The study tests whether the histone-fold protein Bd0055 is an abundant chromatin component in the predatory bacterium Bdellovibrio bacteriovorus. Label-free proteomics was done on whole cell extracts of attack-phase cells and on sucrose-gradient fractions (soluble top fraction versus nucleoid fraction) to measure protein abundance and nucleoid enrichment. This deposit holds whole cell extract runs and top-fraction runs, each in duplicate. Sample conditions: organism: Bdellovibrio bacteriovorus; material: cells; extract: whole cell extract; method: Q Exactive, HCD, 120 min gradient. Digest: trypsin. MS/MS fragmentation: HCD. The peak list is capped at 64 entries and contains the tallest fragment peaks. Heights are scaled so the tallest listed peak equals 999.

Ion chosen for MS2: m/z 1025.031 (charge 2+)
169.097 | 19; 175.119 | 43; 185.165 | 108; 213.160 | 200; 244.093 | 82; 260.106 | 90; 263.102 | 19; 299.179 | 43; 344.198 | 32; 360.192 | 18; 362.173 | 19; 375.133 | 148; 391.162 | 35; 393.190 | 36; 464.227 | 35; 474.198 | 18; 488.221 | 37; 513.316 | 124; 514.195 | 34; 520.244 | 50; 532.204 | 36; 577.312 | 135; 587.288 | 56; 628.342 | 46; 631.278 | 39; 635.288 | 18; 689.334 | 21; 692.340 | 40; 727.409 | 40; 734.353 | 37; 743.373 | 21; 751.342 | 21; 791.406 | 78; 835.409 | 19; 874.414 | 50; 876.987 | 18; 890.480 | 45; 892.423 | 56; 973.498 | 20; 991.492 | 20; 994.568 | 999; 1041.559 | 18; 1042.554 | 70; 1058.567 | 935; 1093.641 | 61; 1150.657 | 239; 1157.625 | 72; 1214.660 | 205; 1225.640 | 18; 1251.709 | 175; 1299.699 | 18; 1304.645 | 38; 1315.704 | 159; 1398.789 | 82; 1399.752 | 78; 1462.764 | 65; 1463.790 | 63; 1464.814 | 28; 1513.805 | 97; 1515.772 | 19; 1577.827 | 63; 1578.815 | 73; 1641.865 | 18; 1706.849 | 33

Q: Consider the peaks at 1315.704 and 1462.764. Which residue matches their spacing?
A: Observed 147.060, residue mass 147.068, matched to phenylalanine (F).

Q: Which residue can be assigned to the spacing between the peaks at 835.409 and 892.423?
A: The distance between the peaks is 57.014, which fits the residue mass of glycine (G), 57.021.

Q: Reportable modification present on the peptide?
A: Yes, it has oxidation on M18.

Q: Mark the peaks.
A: int PA at 169.097, y1 at 175.119, a2 at 185.165, b2 at 213.160, int QD at 244.093, int MQ at 260.106, int DF at 263.102, b3 at 344.198, int MQD at 375.133, int QDF at 391.162, y3 at 393.190, y4 at 464.227, int LMQD at 488.221, y5-CH4SO at 513.316, y5 at 577.312, b5 at 587.288, y6-CH4SO at 628.342, y6 at 692.340, y7-CH4SO at 727.409, b6 at 734.353, y7 at 791.406, b7 at 835.409, b8-H2O at 874.414, y8 at 890.480, b8 at 892.423, b9 at 991.492, y10-CH4SO at 994.568, y10 at 1058.567, y11-CH4SO at 1093.641, y12-CH4SO at 1150.657, y11 at 1157.625, y12 at 1214.660, y13-CH4SO at 1251.709, y13 at 1315.704, y14 at 1462.764, y15-CH4SO at 1513.805, y16-CH4SO at 1641.865

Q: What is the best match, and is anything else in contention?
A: VLMQDFTGVPAVVDLAAM[Oxidation]R (prob. 99%)